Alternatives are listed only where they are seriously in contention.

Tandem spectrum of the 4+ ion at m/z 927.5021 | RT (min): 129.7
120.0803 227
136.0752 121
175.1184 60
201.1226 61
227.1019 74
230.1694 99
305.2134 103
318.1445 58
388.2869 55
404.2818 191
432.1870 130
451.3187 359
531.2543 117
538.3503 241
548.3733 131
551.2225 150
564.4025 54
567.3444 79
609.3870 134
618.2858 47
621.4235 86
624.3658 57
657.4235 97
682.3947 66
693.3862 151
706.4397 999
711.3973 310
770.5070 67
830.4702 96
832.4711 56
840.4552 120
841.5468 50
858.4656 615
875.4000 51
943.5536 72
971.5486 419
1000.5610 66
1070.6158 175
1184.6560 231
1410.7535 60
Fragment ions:
* 451.3187 = y1 +K[TMTpro]
* 538.3503 = y2 +S
* 609.3870 = y3 +A
* 706.4397 = y4 +P
* 404.2818 = b1 +[TMTpro]-V
* 567.3444 = b2 +Y
* 624.3658 = b3 +G
* 711.3973 = b4 +S
* 858.4656 = b5 +F
* 971.5486 = b6 +L
* 1070.6158 = b7 +V
* 1184.6560 = b8 +N
* 1410.7535 = b10 +PE
* 693.3862 = b4-H2O
* 840.4552 = b5-H2O
* 830.4702 = a5
* 943.5536 = a6
* 201.1226 = internal-SL
* 227.1019 = internal-PE
* 318.1445 = internal-PGY
* 432.1870 = internal-PGYN
* 531.2543 = internal-PGYNV
* 618.2858 = internal-PGYNVS
* 120.0803 = imm F
* 136.0752 = imm Y
* 305.2134 = intact tag
Call: [TMTpro]-VYGSFLVNPEPGYNVSLLYDLENLPASK[TMTpro] [90%]
Elemental formula: C160[13C]14H266N34[15N]4O50
Calculated mass: 3705.9791 Da
Explained intensity: 83%
Measured neutral mass: 3705.979 Da

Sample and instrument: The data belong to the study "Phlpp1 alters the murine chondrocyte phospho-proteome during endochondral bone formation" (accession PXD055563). The origin of the sample is Mus musculus. Sample conditions: material: chondrocytes; extract: total protein (unenriched); fraction: 12. Cleaved with trypsin. MS/MS acquired on Orbitrap Fusion Lumos.